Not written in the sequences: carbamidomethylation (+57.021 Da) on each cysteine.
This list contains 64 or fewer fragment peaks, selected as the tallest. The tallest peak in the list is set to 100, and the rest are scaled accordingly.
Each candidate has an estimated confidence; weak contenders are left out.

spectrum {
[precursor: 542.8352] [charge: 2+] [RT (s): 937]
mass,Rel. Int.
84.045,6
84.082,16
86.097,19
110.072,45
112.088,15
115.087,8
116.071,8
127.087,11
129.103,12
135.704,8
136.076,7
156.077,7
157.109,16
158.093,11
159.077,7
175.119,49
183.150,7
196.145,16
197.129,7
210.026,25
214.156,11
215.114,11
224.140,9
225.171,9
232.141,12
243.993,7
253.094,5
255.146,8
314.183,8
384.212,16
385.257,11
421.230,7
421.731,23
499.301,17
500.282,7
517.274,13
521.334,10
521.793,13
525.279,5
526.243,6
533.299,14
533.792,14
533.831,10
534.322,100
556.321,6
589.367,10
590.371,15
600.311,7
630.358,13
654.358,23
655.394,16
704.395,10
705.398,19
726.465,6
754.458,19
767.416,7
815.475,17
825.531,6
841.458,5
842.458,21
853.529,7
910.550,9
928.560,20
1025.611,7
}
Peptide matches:
* RLSGAAVVVGR: high, 99%
Modified residues: none
Elemental formula: C46H85N17O13
Calculated mass: 1083.6513 Da
Matched intensity: 40%
Observed mass: 1083.656 Da
Annotated peaks:
175.119,y1
232.141,y2
815.475,y9
928.560,y10
556.321,b6
655.394,b7
754.458,b8
853.529,b9
910.550,b10
157.109,y1-H2O
158.093,y1-NH3
215.114,y2-NH3
314.183,y3-NH3
726.465,a8
825.531,a9
533.831,prec-H2O^2
534.322,prec-NH3^2
86.097,immonium L/I
112.088,immonium R-NH3

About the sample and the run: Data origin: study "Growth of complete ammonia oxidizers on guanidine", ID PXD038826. Biological source: Candidatus Nitrospira inopinata. The protein sample was treated with trypsin for digestion. Mass spectrometer Q Exactive HF, fragmentation HCD.